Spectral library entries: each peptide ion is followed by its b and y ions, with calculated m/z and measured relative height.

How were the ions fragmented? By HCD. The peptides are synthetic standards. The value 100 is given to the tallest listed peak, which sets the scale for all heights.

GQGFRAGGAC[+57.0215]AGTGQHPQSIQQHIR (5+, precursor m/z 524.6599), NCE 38
175.119 35 y_1
186.087 39 b_2
213.135 11 y_3++
243.109 4 b_3
288.203 23 y_2
369.540 5 y_9+++
401.701 8 b_9++
425.262 37 y_3
510.603 8 y_13+++
529.610 10 y_14+++
546.278 22 b_5
553.320 33 y_4
553.807 49 y_9++
617.315 54 b_6
622.336 25 y_10++
674.337 7 b_7
681.379 44 y_5
714.876 29 y_12++
731.358 7 b_8
765.400 16 y_13++
793.911 45 y_14++
802.395 18 b_9
829.430 27 y_15++
881.495 34 y_7
1009.554 13 y_8
1106.607 100 y_9
1243.665 8 y_10

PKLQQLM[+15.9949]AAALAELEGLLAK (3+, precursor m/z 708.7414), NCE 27
147.113 8 y_1
218.150 13 y_2
226.155 12 b_2
331.234 13 y_3
339.239 2 b_3
354.724 2 b_6++
428.241 6 b_7++
436.758 1 y_8++
444.318 5 y_4
463.760 18 b_8++
467.298 5 b_4
472.277 3 y_9++
499.279 28 b_9++
501.340 31 y_5
528.819 4 y_10++
534.797 56 b_10++
591.339 27 b_11++
595.356 9 b_5
626.858 15 b_12++
630.382 33 y_6
691.379 18 b_13++
708.892 44 y_14++
743.466 45 y_7
747.921 5 b_14++
812.442 6 b_15++
840.953 6 b_16++
855.476 9 b_7
872.509 66 y_8
897.495 3 b_17++
926.513 6 b_8
943.546 100 y_9
950.035 1 y_18++
954.037 3 b_18++
989.556 1 b_19++
997.550 11 b_9
1056.630 34 y_10
1068.587 33 b_10
1127.667 32 y_11
1181.671 7 b_11
1198.704 5 y_12
1252.708 3 b_12
1269.741 5 y_13
1381.751 2 b_13

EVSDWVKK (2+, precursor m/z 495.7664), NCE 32
147.113 31 y_1
229.118 15 b_2
275.208 54 y_2
280.681 4 y_4++
316.150 1 b_3
338.195 6 y_5++
374.276 24 y_3
381.711 37 y_6++
431.177 2 b_4
431.245 8 y_7++
560.355 45 y_4
617.257 2 b_5
675.382 19 y_5
716.325 1 b_6
762.414 100 y_6
844.420 4 b_7
861.483 4 y_7

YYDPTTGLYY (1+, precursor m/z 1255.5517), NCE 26
345.145 6 y_2
442.161 10 b_3
458.229 1 y_3
616.298 6 y_5
640.261 6 b_5
741.309 15 b_6
798.330 18 b_7
814.398 59 y_7
911.415 100 b_8
929.425 12 y_8
1074.478 51 b_9